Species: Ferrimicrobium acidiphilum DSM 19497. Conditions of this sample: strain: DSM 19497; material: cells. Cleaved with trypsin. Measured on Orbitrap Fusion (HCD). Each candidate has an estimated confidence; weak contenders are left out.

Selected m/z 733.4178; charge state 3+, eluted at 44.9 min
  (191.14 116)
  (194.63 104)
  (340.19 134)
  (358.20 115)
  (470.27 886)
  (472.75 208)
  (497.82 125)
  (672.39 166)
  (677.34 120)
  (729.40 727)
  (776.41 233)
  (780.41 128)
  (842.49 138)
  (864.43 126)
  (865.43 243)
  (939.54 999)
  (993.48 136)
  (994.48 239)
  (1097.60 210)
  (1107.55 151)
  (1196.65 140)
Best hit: LLPLTAM(ox)FVVSAPLGAALNQR, fairly high, 90%
Modified residues: oxidation on M7 | Chemical formula: C100H168N26O27S | Precursor mass error: +1.0 ppm | Explained intensity: 60% | Bonds covered: 5 of 20 | Species: Ferrimicrobium acidiphilum | Order not fixed by the main ion series: L1-V10, S11-A12, A16-R21
Matched peaks: y6 (672.39); y7 (729.40); y8 (842.49); y9 (939.54); y9^2 (470.27); y11 (1097.60); int. PLTAM(ox)F (677.34)